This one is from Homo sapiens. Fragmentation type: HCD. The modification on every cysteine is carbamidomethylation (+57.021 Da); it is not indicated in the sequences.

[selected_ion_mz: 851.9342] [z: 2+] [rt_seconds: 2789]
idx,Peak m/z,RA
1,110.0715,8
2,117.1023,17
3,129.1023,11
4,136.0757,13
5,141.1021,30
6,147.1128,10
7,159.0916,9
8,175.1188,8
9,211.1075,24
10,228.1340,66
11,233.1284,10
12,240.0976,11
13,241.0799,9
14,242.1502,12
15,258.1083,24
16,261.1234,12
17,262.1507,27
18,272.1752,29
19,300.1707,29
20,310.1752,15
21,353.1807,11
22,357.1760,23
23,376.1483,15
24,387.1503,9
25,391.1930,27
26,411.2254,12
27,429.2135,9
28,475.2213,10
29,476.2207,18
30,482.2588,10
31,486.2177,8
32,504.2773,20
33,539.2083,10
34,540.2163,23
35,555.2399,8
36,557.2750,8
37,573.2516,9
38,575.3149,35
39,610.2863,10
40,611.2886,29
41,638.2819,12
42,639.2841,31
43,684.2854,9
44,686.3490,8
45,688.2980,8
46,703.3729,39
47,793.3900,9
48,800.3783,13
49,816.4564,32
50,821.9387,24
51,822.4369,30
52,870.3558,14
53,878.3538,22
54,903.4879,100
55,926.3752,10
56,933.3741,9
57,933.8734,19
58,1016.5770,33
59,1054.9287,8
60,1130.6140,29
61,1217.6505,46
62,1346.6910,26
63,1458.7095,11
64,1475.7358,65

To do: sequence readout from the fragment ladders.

A neutral mass of 1701.854 Da follows from the precursor at m/z 851.9342 with charge 2+.

The y series goes from the C-terminus, and its starting value is water plus a proton (19.018):
y1 175.1188: +156.1010 = R
y2 262.1507: +87.0319 = S
y3 391.1930: +129.0423 = E
y4 504.2773: +113.0843 = L/I
y5 575.3149: +71.0376 = A
y6 703.3729: +128.0580 = Q
y7 816.4564: +113.0835 = L/I
y8 903.4879: +87.0315 = S
y9 1016.5770: +113.0891 = L/I
y10 1130.6140: +114.0370 = N
y11 1217.6505: +87.0365 = S
y12 1346.6910: +129.0405 = E
y13 1475.7358: +129.0448 = E
Going from the last y ion to the whole peptide (MH+): 227.13 = tentatively A + R, or L/I + N, or Q + V, order unknown

The b ladder begins at 1.007 (a proton) and is read from the N-terminus:
b2 228.1340: +227.1267 = tentatively A + R, or L/I + N, or Q + V, order unknown
b3 357.1760: +129.0420 = E
b4 486.2177: +129.0417 = E
b5 573.2516: +87.0339 = S
b7 800.3783: +227.1267 = tentatively A + R, or L/I + N, or Q + V, order unknown

Putting the steps together: <gap 227.1267>EESNLSLQALESR. This is not a full sequence. Mass does not tell L from I, so L stands for either.

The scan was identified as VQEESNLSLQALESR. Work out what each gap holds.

The gap of 227.1267 is VQ, calculated 227.127.
The whole peptide comes to 1701.853 Da, against 1701.854 measured.

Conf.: 0.99
Labelled peaks: y(1) = 175.1188, y(2) = 262.1507, y(3) = 391.1930, y(4) = 504.2773, y(5) = 575.3149, y(6) = 703.3729, y(7) = 816.4564, y(8) = 903.4879, y(9) = 1016.5770, y(10) = 1130.6140, y(11) = 1217.6505, y(12) = 1346.6910, y(13) = 1475.7358, b(2) = 228.1340, b(3) = 357.1760, b(4) = 486.2177, b(5) = 573.2516, b(7) = 800.3783, y(6)-17 = 686.3490, y(13)-17 = 1458.7095, y(14)-18(2+) = 793.3900, b(2)-17 = 211.1075, b(5)-18 = 555.2399, int. QE-18 = 240.0976, int. LQ = 242.1502, int. QE = 258.1083, int. QEE = 387.1503